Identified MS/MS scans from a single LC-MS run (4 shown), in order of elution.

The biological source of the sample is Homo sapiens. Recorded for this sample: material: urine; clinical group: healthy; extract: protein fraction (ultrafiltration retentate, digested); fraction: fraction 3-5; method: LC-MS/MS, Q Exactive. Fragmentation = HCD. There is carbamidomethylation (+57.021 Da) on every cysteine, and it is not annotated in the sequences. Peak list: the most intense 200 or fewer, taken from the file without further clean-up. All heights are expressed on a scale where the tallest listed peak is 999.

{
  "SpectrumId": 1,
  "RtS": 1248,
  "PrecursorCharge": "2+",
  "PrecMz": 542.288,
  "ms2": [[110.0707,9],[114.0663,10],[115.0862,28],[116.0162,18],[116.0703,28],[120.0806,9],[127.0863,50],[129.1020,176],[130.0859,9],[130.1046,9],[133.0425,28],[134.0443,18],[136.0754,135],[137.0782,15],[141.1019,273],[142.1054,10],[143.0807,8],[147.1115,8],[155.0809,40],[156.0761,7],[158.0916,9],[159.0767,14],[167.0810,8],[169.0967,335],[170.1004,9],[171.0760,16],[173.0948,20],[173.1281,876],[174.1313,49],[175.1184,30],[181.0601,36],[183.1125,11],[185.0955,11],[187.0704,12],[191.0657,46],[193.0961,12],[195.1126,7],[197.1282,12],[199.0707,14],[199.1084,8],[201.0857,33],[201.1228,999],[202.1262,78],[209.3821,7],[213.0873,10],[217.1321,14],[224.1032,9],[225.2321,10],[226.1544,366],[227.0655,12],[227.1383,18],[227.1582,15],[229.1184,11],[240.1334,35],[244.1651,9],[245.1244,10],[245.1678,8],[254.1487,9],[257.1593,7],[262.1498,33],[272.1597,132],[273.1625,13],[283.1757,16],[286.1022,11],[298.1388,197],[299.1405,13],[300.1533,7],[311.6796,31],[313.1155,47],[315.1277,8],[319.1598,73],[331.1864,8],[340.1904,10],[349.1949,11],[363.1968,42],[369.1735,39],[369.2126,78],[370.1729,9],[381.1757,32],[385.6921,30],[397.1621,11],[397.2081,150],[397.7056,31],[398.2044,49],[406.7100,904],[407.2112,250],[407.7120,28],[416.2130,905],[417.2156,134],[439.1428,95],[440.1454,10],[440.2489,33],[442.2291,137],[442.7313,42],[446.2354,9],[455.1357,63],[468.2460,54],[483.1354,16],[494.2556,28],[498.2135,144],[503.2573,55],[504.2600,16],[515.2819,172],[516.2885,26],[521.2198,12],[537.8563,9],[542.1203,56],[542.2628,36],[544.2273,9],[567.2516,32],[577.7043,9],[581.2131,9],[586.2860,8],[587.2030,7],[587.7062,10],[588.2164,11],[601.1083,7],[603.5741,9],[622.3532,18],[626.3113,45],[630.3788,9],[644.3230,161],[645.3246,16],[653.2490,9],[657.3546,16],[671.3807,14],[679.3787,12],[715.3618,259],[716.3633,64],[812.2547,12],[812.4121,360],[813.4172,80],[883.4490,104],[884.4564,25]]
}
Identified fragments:
201.1228 → b2
416.2130 → y4
406.7100 → y8++
173.1281 → a2
226.1544 → int. PK
812.4121 → y8
169.0967 → int. AP
141.1019 → int. AP-CO
715.3618 → y7
407.2112 → y8++ isotope
298.1388 → int. PAE
515.2819 → y5
644.3230 → y6
397.2081 → int. PAEV
442.2291 → y9++
417.2156 → y4 isotope
272.1597 → b3
883.4490 → y9
813.4172 → y8 isotope
369.2126 → b4
202.1262 → b2 isotope
319.1598 → y3
716.3633 → y7 isotope
398.2044 → y4-H2O
174.1313 → a2 isotope
191.0657 → y2
626.3113 → y6-H2O
442.7313 → y9++ isotope
369.1735 → int. APAE
240.1334 → int. APA
440.2489 → b5
201.0857 → int. AE
407.7120 → y8++ 2nd isotope
516.2885 → y5 isotope
884.4564 → y9 isotope
622.3532 → int. PAEVPK
645.3246 → y6 isotope
283.1757 → int. PKG
227.1582 → int. PK isotope
273.1625 → b3 isotope
299.1405 → int. PAE isotope
197.1282 → int. VP
229.1184 → int. EV
183.1125 → b2-H2O
142.1054 → int. AP-CO isotope
170.1004 → int. AP isotope
254.1487 → b3-H2O
244.1651 → a3
300.1533 → int. AEV
Peptide call: SLAPAEVPKGD (0.99)
Theoretical neutral mass: 1082.5608 Da

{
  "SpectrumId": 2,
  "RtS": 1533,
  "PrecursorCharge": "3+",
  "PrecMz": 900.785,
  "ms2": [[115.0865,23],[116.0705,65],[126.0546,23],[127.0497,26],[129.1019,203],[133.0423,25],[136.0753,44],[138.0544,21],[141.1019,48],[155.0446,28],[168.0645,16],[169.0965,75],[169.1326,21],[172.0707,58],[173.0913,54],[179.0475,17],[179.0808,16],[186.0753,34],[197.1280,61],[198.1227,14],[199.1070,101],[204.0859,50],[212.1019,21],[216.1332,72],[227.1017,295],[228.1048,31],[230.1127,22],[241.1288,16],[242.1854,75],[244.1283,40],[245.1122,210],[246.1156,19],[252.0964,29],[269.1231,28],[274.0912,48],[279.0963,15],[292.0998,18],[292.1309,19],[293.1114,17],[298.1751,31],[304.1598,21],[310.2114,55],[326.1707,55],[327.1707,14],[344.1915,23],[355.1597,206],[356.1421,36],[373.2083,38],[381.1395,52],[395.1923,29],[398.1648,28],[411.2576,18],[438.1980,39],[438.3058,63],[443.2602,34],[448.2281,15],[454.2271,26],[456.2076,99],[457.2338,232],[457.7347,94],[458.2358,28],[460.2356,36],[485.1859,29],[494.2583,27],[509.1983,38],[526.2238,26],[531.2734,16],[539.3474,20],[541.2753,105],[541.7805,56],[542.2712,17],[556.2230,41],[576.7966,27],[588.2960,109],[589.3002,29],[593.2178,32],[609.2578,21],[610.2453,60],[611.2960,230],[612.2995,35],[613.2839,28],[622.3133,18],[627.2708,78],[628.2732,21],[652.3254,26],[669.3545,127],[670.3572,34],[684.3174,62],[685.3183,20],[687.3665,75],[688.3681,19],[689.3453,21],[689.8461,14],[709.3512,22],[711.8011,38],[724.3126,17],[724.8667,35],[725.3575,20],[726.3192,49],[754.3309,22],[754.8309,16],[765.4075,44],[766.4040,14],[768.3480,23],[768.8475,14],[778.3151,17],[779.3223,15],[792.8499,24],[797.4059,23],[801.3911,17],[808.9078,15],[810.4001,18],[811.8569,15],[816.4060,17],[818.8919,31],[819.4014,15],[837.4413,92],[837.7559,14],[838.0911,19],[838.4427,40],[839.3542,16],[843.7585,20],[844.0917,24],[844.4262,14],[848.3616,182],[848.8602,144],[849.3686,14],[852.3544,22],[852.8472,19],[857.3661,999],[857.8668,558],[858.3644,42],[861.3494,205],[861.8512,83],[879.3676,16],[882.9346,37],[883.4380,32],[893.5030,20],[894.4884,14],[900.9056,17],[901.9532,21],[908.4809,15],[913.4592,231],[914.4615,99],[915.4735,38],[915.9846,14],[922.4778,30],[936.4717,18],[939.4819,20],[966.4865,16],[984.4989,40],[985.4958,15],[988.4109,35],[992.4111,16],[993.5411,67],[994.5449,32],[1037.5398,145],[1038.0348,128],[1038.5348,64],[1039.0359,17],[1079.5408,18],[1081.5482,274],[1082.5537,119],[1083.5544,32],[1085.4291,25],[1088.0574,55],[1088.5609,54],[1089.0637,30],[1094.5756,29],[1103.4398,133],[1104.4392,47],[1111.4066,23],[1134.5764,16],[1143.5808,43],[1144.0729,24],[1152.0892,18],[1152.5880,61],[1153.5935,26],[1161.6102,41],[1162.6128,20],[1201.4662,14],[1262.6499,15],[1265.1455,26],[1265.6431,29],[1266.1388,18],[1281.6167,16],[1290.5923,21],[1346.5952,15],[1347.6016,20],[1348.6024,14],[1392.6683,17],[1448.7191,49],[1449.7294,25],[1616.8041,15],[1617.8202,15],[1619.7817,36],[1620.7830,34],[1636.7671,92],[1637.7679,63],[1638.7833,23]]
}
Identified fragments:
227.1017 → y2-H2O
1081.5482 → y11
457.2338 → y9++
913.4592 → y9
245.1122 → y2
355.1597 → int. PEQ
1037.5398 → y20++
1038.0348 → y20++ isotope
669.3545 → y7-H2O
1082.5537 → y11 isotope
588.2960 → y6
541.2753 → y11++
456.2076 → int. PEQT
914.4615 → y9 isotope
457.7347 → y9++ isotope
1636.7671 → y16
627.2708 → b6
687.3665 → y7
1038.5348 → y20++ 2nd isotope
1637.7679 → y16 isotope
438.3058 → int. PVLK
1152.5880 → y12
610.2453 → b6-NH3
172.0707 → b2
541.7805 → y11++ isotope
326.1707 → int. PEV
310.2114 → int. PVL
1088.0574 → y21++
1088.5609 → y21++ isotope
381.1395 → b4-NH3
1143.5808 → y22-NH3++
1161.6102 → b11
556.2230 → int. PEEEA
984.4989 → y10
373.2083 → y3
509.1983 → b5-NH3
882.9346 → y17++
1619.7817 → b15
460.2356 → y4
356.1421 → int. PEE
1620.7830 → b15 isotope
670.3572 → y7-H2O isotope
883.4380 → y17++ isotope
1083.5544 → y11 2nd isotope
298.1751 → int. TPV
818.8919 → y16++
228.1048 → y2-H2O isotope
1089.0637 → y21++ 2nd isotope
485.1859 → int. PEEE
395.1923 → int. PAPE
589.3002 → y6 isotope
252.0964 → b3-NH3
1265.6431 → y24++ isotope
155.0446 → b2-NH3
458.2358 → y9++ 2nd isotope
398.1648 → b4
269.1231 → b3
494.2583 → int. PAPEV
576.7966 → y12++
1265.1455 → y24++
652.3254 → int. PEQTPV
454.2271 → int. PEVGA
1153.5935 → y12 isotope
526.2238 → b5
844.0917 → y24+++ isotope
1144.0729 → y22-NH3++ isotope
344.1915 → y7++
1638.7833 → y16 2nd isotope
628.2732 → b6 isotope
609.2578 → b6-H2O
939.4819 → y18++
843.7585 → y24+++
1162.6128 → b11 isotope
688.3681 → y7 isotope
246.1156 → y2 isotope
411.2576 → int. TPVL
1152.0892 → y22++
810.4001 → b15++
936.4717 → b9
1266.1388 → y24++ 2nd isotope
1079.5408 → y21-NH3++
816.4060 → y8
1392.6683 → y14-H2O
801.3911 → b15-H2O++
1039.0359 → y20++ 3rd isotope
531.2734 → y5
1134.5764 → y12-H2O
966.4865 → y10-H2O
241.1288 → a3
1281.6167 → y13
908.4809 → a9
985.4958 → y10 isotope
448.2281 → y9-H2O++
327.1707 → int. PEV isotope
844.4262 → y24+++ 2nd isotope
Peptide call: GNPEQTPVLKPEEEAPAPEVGASKPE (0.99)
Theoretical neutral mass: 2699.3290 Da

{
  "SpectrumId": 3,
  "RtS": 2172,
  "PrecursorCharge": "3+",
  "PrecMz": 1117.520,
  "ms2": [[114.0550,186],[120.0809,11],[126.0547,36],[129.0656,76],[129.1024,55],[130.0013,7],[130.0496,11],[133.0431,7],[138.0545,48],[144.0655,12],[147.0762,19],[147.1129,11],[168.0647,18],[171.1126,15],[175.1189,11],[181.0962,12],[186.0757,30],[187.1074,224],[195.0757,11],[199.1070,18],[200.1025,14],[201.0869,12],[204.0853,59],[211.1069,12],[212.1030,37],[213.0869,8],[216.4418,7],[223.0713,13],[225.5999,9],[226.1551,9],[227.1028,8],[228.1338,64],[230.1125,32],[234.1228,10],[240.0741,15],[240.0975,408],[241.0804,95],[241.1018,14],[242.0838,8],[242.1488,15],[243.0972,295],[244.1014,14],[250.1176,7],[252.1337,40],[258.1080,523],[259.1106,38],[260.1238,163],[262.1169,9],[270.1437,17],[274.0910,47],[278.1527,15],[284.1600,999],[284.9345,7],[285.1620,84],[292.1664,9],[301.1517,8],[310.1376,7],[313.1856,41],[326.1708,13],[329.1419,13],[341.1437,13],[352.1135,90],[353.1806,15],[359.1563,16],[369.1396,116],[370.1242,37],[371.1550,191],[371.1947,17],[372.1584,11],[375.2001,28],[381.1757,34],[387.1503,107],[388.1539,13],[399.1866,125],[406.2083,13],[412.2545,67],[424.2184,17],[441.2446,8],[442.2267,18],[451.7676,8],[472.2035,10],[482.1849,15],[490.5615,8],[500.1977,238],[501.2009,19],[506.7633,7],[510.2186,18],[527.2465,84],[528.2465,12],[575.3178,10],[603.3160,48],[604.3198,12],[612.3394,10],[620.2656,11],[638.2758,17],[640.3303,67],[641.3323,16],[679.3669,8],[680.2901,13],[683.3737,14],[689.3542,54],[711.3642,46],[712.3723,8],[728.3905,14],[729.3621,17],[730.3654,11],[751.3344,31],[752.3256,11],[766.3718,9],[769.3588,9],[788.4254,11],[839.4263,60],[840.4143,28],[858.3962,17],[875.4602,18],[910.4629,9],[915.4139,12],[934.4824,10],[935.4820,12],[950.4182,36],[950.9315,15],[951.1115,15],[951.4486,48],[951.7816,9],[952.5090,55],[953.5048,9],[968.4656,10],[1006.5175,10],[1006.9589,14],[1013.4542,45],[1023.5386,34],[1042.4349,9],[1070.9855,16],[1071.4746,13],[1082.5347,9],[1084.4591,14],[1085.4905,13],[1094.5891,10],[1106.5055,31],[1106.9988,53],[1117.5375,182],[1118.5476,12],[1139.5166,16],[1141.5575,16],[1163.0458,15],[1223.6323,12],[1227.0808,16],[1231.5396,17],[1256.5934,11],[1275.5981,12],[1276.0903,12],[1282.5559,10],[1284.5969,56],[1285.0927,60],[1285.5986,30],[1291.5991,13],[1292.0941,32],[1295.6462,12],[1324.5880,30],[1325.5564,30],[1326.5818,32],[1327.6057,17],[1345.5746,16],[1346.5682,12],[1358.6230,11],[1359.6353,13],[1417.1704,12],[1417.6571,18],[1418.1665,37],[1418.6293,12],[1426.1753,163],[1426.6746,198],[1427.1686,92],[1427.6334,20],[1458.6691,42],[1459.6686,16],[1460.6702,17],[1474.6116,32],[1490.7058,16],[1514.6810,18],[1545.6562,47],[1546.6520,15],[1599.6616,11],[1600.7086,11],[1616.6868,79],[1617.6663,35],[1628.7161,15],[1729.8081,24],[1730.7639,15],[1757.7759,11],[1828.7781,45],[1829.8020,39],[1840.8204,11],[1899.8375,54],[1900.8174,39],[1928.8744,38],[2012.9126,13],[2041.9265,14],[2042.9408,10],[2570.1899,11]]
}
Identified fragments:
284.1600 → y3
258.1080 → int. EQ
240.0975 → int. EQ-H2O
243.0972 → b2
500.1977 → b4
187.1074 → y2
1426.6746 → y26++ isotope
371.1550 → b3
114.0550 → b1
1426.1753 → y26++
399.1866 → int. EPTA
369.1396 → int. EQE-H2O
387.1503 → int. EQE
1427.1686 → y26++ 2nd isotope
527.2465 → int. PTAEQ
285.1620 → y3 isotope
640.3303 → int. PTAEQL
412.2545 → y4
689.3542 → y6
1899.8375 → y17
1106.9988 → y20++ isotope
1828.7781 → y16
313.1856 → int. QLA
252.1337 → int. PTA-H2O
259.1106 → int. EQ isotope
950.4182 → y17++
1292.0941 → y23++ isotope
230.1125 → int. EQ-CO
751.3344 → b7-H2O
1106.5055 → y20++
501.2009 → b4 isotope
1514.6810 → y13
875.4602 → y8
199.1070 → int. PT
442.2267 → int. AEQL
270.1437 → int. PTA
371.1947 → int. EQL
1490.7058 → y27++
1139.5166 → b10
1227.0808 → y22++
1141.5575 → y10
1070.9855 → y19++
641.3323 → int. PTAEQL isotope
353.1806 → int. EQL-H2O
242.1488 → int. QL
171.1126 → int. PT-CO
1628.7161 → y14
1163.0458 → y21++
482.1849 → b4-H2O
200.1025 → int. AQ
1006.9589 → y18++
241.1018 → int. EQ-H2O isotope
244.1014 → b2 isotope
406.2083 → int. NYK
680.2901 → b6-H2O
388.1539 → int. EQE isotope
329.1419 → int. AEQ
2012.9126 → y18
1291.5991 → y23++
528.2465 → int. PTAEQ isotope
1417.1704 → y26-H2O++
181.0962 → int. PT-H2O
201.0869 → int. AE
372.1584 → b3 isotope
1256.5934 → y11
1757.7759 → y15
788.4254 → y7
472.2035 → a4
575.3178 → y5
292.1664 → int. YK
226.1551 → int. KP
227.1028 → int. EP
441.2446 → int. QLAQ
301.1517 → int. SVN
506.7633 → y9++
Peptide call: [Acetyl]-AEQEPTAEQLAQIAAENEEDEHSVNYKPPA (0.99)
Theoretical neutral mass: 3349.5222 Da

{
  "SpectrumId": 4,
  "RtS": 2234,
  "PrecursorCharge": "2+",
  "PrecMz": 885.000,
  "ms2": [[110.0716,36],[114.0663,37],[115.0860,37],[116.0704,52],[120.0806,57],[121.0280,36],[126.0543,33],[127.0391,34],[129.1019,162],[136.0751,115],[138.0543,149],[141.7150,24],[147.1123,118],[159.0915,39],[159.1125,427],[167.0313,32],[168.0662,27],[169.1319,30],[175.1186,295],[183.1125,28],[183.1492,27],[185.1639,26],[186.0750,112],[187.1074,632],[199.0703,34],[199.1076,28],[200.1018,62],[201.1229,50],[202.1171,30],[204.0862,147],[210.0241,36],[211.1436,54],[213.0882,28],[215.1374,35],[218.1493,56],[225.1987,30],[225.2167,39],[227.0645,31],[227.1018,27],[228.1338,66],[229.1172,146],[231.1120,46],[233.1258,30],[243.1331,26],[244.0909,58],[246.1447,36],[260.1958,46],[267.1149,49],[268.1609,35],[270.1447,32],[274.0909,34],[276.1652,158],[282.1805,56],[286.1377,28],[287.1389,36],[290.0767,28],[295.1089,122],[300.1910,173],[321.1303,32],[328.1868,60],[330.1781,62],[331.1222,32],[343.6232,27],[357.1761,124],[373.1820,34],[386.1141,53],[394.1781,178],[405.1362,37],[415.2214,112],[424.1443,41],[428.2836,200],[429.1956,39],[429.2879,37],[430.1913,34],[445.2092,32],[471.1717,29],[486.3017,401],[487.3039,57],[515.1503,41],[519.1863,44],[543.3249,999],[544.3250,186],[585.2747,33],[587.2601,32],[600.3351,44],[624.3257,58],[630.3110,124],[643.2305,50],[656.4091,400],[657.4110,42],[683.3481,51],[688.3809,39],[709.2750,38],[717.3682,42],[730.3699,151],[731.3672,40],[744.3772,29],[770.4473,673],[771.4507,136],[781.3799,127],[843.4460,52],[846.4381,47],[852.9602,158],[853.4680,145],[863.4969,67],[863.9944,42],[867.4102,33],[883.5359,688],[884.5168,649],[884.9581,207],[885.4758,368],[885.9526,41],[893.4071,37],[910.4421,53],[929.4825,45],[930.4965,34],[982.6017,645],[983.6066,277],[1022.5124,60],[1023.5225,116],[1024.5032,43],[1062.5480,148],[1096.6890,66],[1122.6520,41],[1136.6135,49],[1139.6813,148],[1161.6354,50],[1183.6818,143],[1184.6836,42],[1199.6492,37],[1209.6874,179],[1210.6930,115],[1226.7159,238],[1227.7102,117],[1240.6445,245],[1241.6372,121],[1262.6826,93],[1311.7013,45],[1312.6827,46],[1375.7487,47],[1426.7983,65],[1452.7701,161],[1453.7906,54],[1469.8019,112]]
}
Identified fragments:
543.3249 → y5
770.4473 → y7
982.6017 → y9
187.1074 → b2
159.1125 → a2
486.3017 → y4
656.4091 → y6
175.1186 → y1
983.6066 → y9 isotope
1226.7159 → y11
544.3250 → y5 isotope
1209.6874 → y11-NH3
300.1910 → b3
1452.7701 → y13-NH3
276.1652 → y2
1139.6813 → y10
229.1172 → int. ID
771.4507 → y7 isotope
630.3110 → b6
357.1761 → int. IDQ
1227.7102 → y11 isotope
1210.6930 → y11-NH3 isotope
415.2214 → b4
1469.8019 → y13
228.1338 → int. LN
328.1868 → int. VID
244.0909 → int. DQ
487.3039 → y4 isotope
282.1805 → b3-H2O
211.1436 → int. PI
201.1229 → int. ID-CO
657.4110 → y6 isotope
1122.6520 → y10-NH3
215.1374 → int. IT
373.1820 → int. QSR[Deamidated]
331.1222 → int. DQS
183.1492 → int. PI-CO
Peptide call: SVIDQSR[Deamidated]VLNLGPITR (0.99)
Theoretical neutral mass: 1767.9843 Da